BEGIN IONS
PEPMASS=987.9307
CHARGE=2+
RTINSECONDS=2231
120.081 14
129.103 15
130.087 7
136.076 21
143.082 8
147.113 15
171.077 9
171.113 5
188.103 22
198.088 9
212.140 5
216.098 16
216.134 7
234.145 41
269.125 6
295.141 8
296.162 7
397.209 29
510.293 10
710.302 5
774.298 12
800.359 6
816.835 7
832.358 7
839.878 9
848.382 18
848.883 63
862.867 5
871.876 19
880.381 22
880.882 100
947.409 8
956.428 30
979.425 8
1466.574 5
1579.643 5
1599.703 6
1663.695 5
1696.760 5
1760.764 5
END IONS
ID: NTPPTM(+15.99)DTDGSYFLYSK and a sodium ion in place of a proton (+21.982 Da), position not fixed by the fragments - doubtful
Measured neutral mass: 1973.847 Da
Identified fragments:
ion	m/z
F immonium	120.081
y(1)-H2O	129.103
y(1)-NH3	130.087
Y immonium	136.076
y(1)	147.113
a(2)	188.103
b(2)-H2O	198.088
b(2)	216.098
y(2)-H2O	216.134
y(2)	234.145
b(3)-H2O	295.141
int(TPP)	296.162
y(3)	397.209
y(4)	510.293
y(15)-CH4SO²⁺	848.382
y(15)²⁺	880.381

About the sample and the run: Species sampled: Homo sapiens. Sample conditions: strain: BT-549; material: cells; genotype: Flag-STING expression; treatment: anti-Flag immunoprecipitation. The proteins underwent trypsin digestion. Instrument used: LTQ Orbitrap Elite. Fragmentation used: HCD.